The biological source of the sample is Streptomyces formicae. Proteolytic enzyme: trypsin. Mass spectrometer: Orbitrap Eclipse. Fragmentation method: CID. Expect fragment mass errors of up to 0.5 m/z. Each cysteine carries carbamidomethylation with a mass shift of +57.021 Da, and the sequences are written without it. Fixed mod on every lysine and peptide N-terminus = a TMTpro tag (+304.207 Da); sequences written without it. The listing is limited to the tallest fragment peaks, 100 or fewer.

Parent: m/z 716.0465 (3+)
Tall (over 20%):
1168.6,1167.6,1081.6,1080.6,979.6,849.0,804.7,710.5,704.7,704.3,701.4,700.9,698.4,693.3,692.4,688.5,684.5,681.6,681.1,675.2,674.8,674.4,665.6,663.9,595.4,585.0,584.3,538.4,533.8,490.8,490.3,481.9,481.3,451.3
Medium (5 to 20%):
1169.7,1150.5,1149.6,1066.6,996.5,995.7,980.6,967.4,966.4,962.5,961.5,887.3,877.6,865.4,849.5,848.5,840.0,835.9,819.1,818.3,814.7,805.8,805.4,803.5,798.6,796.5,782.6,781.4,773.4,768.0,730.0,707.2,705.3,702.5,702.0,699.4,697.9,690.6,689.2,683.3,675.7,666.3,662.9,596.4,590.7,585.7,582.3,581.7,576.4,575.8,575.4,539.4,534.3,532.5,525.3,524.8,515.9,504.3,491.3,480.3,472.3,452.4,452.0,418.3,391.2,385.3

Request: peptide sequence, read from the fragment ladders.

A neutral mass of 2145.118 Da follows from the precursor at m/z 716.0465 with charge 3+.

From the C-terminus, the y series, with water plus one proton (19.018) as its origin:
y1 451.3: +432.3 = K(+304.21)
y2 538.4: +87.1 = S
y3 595.4: +57.0 = G
y4 710.5: +115.1 = D
y5 781.4: +70.9 = A
y7 979.6: +198.2 = a gap that may be P + T, or V + V (this step gives no order)
y8 1066.6: +87.0 = S
Subtract the last y ion from the whole peptide (MH+): 1079.5 = an open gap

b ladder, starting at 1.007 for a proton, read from the N-terminus:
b1 418.3: +417.3 = L/I with the terminal +304.21
b2 532.5: +114.2 = N
b? 688.5: +156.0 = a gap that may be R, or G + V (this step gives no order)
b? 803.5: +115.0 = D
b? 1080.6: +277.1 = a gap that may be N + Y (this step gives no order)
b? 1167.6: +87.0 = S

From these steps alone: LN<156.0>D<277.1>S<198.2>ADGSK. Mass does not tell L from I, so L stands for either.

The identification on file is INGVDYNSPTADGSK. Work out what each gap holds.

156.0 = GV (calculated 156.090)
277.1 = YN (calculated 277.106)
198.2 = PT (calculated 198.100)
Peptide mass: 2145.120 Da (calculated).

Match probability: 0.99
Interpreted peaks: 451.3 is y1, 538.4 is y2, 595.4 is y3, 710.5 is y4, 781.4 is y5, 391.2 is y5++, 979.6 is y7, 490.3 is y7++, 1066.6 is y8, 533.8 is y8++, 730.0 is y11++, 418.3 is b1, 532.5 is b2, 688.5 is b4, 803.5 is b5, 1080.6 is b7, 1167.6 is b8, 584.3 is b8++, 848.5 is b14++, 1149.6 is b8-H2O, 504.3 is a2, 539.4 is y2 M+1, 596.4 is y3 M+1, 782.6 is y5 M+1, 980.6 is y7 M+1, 1168.6 is b8 M+1